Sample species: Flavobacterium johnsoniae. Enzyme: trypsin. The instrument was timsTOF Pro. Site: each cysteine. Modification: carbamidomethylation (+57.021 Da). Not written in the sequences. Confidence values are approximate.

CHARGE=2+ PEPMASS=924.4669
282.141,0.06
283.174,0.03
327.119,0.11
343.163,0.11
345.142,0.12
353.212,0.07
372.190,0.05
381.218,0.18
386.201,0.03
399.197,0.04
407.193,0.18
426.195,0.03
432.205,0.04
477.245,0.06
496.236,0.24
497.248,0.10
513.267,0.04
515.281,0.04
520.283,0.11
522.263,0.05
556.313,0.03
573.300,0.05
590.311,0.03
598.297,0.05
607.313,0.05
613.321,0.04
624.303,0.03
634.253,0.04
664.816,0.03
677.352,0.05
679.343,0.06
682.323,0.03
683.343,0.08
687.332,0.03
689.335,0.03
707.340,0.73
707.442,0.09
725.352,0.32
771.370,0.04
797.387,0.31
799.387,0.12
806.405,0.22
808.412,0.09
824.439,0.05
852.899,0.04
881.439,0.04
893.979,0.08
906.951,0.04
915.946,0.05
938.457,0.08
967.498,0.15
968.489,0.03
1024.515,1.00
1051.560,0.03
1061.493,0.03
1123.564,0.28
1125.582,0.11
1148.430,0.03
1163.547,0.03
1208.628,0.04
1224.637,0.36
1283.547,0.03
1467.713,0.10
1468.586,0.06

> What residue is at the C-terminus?
Lysine (K).

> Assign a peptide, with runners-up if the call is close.
[Gln->pyro-Glu]-QAVVDQTVGGINYLMEK - almost certain, 99%

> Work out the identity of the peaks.
y9 at 1024.515; b7-18 at 707.340; y11 at 1224.637; b7 at 725.352; y6 at 797.387; y10 at 1123.564; b5 at 496.236; b8-18 at 806.405; b4 at 381.218; y3 at 407.193; y8 at 967.498; internal DQT at 345.142; internal VDQ at 343.163; y4 at 520.283; y13 at 1467.713; y5 at 683.343; b10 at 938.457; b3 at 282.141; prec-17^2 at 915.946; y15-18^2 at 824.439; b9 at 881.439; b11 at 1051.560; b6 at 624.303; internal QTVG at 386.201